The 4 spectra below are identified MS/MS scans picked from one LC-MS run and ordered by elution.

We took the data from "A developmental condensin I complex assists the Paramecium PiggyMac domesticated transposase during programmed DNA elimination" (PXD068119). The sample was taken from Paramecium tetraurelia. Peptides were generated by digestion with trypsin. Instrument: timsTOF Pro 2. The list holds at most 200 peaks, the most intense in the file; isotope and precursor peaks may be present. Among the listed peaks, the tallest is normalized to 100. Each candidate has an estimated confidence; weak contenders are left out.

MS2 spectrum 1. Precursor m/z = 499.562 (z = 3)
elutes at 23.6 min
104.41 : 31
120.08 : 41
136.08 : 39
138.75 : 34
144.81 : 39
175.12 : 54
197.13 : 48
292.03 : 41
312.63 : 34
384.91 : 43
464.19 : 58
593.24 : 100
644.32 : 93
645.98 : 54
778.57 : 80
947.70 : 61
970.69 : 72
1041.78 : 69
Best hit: KGDTLELM(ox)EC(cam)ER
Confidence in the match: 90%
Elemental formula: C59H101N17O24S2
Neutral mass: 1495.664 Da
Order taken from the database: K1-E6, L7-M8, C10-E11
Marked peaks: y1 175.12; y3 464.19; y4 593.24; b6 644.32

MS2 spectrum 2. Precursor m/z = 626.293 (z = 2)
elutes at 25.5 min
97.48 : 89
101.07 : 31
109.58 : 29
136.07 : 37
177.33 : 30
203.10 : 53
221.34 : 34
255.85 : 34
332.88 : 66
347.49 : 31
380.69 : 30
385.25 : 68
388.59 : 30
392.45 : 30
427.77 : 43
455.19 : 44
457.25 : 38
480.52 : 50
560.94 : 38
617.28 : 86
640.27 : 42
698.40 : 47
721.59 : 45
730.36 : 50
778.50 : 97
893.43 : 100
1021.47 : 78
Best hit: TEQYLC(cam)PANR
Confidence in the match: 90%
Elemental formula: C52H82N16O18S
Protein match: RING-type domain-containing protein (GSPATT00030820001, A0BNR4)
Position in protein: 23-32
Neutral mass: 1250.571 Da
Order taken from the database: T1-Q3, P7-R10
Marked peaks: y4 457.25; y5 617.28; y6 730.36; y7 893.43; a2 203.10; immonium Q 101.07; immonium Y 136.07

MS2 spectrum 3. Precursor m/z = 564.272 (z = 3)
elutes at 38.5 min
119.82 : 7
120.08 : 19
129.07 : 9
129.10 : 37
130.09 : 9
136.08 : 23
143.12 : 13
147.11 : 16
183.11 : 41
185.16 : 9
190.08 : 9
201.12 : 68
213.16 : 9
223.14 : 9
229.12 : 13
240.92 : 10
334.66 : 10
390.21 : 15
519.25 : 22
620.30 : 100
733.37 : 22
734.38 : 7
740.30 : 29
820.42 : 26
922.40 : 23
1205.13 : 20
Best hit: EVDYHNISITENTR
Confidence in the match: 90%
Elemental formula: C71H111N21O27
Protein match: phosphoenolpyruvate carboxykinase (ATP) (GSPATT00015873001, A0DD97)
Position in protein: 330-343
Neutral mass: 1689.794 Da
Order taken from the database: E1-V2, D3-I7, N12-R14
Marked peaks: y3 390.21; y4 519.25; y5 620.30; y6 733.37; y7 820.42; b2 229.12; b6-H2O 740.30; a2 201.12; immonium Y 136.08; y6 isotope 734.38

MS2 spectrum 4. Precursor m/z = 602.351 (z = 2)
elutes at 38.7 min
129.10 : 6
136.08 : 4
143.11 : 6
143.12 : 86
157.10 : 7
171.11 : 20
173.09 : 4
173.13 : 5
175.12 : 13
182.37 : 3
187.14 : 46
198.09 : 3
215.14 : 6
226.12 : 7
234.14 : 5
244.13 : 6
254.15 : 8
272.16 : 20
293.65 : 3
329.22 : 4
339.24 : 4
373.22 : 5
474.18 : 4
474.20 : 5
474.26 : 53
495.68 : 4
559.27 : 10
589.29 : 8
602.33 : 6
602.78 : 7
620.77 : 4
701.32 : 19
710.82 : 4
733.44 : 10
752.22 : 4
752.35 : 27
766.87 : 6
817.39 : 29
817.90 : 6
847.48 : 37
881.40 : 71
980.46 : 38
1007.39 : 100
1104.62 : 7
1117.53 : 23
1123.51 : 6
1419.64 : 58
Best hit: VGSINSTVLVSK
Confidence in the match: 90%
Elemental formula: C52H94N14O18
Protein match: Uncharacterized protein (GSPATT00014032001, A0D7P8)
Position in protein: 127-138
Neutral mass: 1202.687 Da
Order taken from the database: S6-V10, S11-K12
Marked peaks: y2 234.14; y7 733.44; y8 847.48; y11 1104.62; b2 157.10; b3 244.13; b3-H2O 226.12; a2 129.10